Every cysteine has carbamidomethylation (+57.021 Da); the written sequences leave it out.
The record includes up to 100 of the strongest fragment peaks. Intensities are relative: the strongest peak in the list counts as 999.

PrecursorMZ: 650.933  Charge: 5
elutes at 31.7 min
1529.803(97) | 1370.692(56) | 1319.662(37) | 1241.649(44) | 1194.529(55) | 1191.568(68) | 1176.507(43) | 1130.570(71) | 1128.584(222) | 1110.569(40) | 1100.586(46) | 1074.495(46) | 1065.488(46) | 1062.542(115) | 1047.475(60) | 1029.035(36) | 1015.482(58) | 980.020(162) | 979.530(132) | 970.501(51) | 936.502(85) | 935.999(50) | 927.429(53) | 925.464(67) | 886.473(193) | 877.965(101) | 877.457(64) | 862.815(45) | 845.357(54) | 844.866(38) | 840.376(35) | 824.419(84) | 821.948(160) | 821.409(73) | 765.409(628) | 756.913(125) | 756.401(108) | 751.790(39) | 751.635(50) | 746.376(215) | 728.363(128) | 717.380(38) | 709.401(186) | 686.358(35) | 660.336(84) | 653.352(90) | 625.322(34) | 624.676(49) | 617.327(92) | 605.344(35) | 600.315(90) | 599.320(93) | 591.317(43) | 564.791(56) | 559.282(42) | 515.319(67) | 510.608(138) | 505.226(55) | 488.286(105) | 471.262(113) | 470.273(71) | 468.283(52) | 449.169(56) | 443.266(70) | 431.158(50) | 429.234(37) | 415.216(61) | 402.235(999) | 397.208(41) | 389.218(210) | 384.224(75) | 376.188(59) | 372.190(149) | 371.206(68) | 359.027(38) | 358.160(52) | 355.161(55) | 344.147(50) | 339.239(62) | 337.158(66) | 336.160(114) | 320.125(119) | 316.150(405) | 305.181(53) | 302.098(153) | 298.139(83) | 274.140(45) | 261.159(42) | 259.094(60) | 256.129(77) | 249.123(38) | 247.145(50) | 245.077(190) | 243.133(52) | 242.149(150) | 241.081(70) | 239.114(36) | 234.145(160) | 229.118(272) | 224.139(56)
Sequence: QLFVEEFGDEVSVEIPIKEHTDGHIPASK, probability 0.99
PTMs: none; Elemental formula: C146H224N36O48; Theoretical neutral mass: 3249.6194 Da; Explained intensity: 79%
What each peak is: [(224.14, "b(2)-H2O"), (229.12, "int(VE)"), (234.15, "y(2)"), (239.11, "int(HT)"), (241.08, "int(EE-H2O)"), (242.15, "b(2)"), (243.13, "int(EI)"), (245.08, "int(DE)"), (247.15, "int(FV)"), (256.13, "int(PAS)"), (259.09, "int(EE)"), (261.16, "int(LF)"), (298.14, "int(EVS-H2O)"), (302.10, "int(GDE)"), (305.18, "y(3)"), (316.15, "int(EVS)"), (320.13, "int(FGD)"), (339.24, "int(PIK)"), (344.15, "int(DEV)"), (358.16, "int(VEE)"), (371.21, "b(3)-H2O"), (372.19, "b(3)-NH3"), (376.19, "int(FVE)"), (384.22, "y(4)-H2O"), (389.22, "b(3)"), (402.24, "y(4)"), (415.22, "int(EVSV)"), (429.23, "int(SVEI)"), (449.17, "int(EFGD)"), (468.28, "int(PIKE)"), (470.27, "b(4)-H2O"), (471.26, "b(4)-NH3"), (488.29, "b(4)"), (505.23, "int(FVEE)"), (510.61, "y(14)+++"), (515.32, "y(5)"), (591.32, "y(16)+++"), (599.32, "b(5)-H2O"), (605.34, "int(PIKEH)"), (617.33, "b(5)"), (625.32, "y(28)^5"), (653.35, "y(18)+++"), (660.34, "y(12)++"), (709.40, "y(7)"), (728.36, "b(6)-H2O"), (746.38, "b(6)"), (756.40, "y(14)-H2O++"), (765.41, "y(14)++"), (821.95, "y(15)++"), (824.42, "y(8)"), (877.46, "y(16)-H2O++"), (877.97, "y(16)-NH3++"), (886.47, "y(16)++"), (925.46, "y(9)"), (936.00, "y(17)++"), (936.50, "y(17)++ isotope"), (970.50, "y(18)-H2O++"), (979.53, "y(18)++"), (1029.04, "y(19)++"), (1047.48, "b(9)-H2O"), (1062.54, "y(10)"), (1065.49, "b(9)"), (1176.51, "b(10)-H2O"), (1191.57, "y(11)"), (1194.53, "b(10)"), (1319.66, "y(12)"), (1529.80, "y(14)")]

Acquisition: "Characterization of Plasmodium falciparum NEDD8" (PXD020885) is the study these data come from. Organism of origin: Saccharomyces cerevisiae. The sample: strain: BY4741; material: anti-HA immunoprecipitate of cell lysate; genotype: rub1 deletion expressing HA-tagged yeast Rub1; treatment: anti-HA immunoprecipitation; medium: YPD; extract: in-gel tryptic digest. The digestion used trypsin. Fragmentation: HCD; instrument: Q Exactive HF.